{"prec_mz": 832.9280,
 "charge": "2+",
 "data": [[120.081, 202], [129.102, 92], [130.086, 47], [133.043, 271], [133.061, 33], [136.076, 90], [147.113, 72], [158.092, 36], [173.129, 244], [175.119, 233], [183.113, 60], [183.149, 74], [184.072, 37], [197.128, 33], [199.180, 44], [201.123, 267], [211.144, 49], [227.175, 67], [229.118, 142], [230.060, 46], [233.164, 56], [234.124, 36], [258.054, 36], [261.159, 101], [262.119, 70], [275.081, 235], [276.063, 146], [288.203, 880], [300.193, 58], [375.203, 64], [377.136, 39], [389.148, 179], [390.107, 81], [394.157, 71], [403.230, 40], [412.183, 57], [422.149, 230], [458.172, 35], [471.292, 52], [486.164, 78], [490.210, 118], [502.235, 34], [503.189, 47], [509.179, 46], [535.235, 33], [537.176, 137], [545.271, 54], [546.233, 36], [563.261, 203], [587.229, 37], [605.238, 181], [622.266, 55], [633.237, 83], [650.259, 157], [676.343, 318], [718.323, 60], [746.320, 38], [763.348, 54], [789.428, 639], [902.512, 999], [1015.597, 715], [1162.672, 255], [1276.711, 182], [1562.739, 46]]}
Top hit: LDC(cam)NFIILLC(cam)DLR (near certain, 99%)
Mods: carbamidomethylation on C3 and carbamidomethylation on C10
Molecular formula: C73H121N19O21S2
Calculated mass: 1663.8426 Da
Precursor error: -0.7 ppm
Explained intensity: 81%
Neutral mass: 1663.841 Da
Stretches of unproven order: L1-D2
Ion assignments: [(175.12, "y1 +R"), (288.20, "y2 +L"), (403.23, "y3 +D"), (563.26, "y4 +C(cam)"), (676.34, "y5 +L"), (789.43, "y6 +L"), (902.51, "y7 +I"), (1015.60, "y8 +I"), (1162.67, "y9 +F"), (1276.71, "y10 +N"), (229.12, "b2 +LD"), (389.15, "b3 +C(cam)"), (503.19, "b4 +N"), (650.26, "b5 +F"), (763.35, "b6 +I"), (158.09, "y1-NH3"), (546.23, "y4-NH3"), (486.16, "b4-NH3"), (633.24, "b5-NH3"), (746.32, "b6-NH3"), (201.12, "a2"), (622.27, "a5"), (199.18, "int II-CO"), (227.18, "int II"), (233.16, "int FI-CO"), (234.12, "int NF-CO"), (261.16, "int FI"), (262.12, "int NF"), (275.08, "int C(cam)N"), (276.06, "int DC(cam)"), (375.20, "int NFI"), (390.11, "int DC(cam)N"), (422.15, "int C(cam)NF"), (502.24, "int LLC(cam)D"), (535.24, "int C(cam)NFI"), (537.18, "int DC(cam)NF"), (120.08, "imm(F)"), (133.04, "imm(C(cam))")]

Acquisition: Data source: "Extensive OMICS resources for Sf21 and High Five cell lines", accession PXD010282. Species in the dataset: Spodoptera frugiperda and Trichoplusia ni. Sample conditions: strain: Sf21; material: cells; extract: tryptic peptides, high pH reversed-phase prefractionated; method: MaxQuant Andromeda peak list, HCD FTMS. The protease used was trypsin. Fragments with a clear isotope pattern were recalculated as singly charged ions.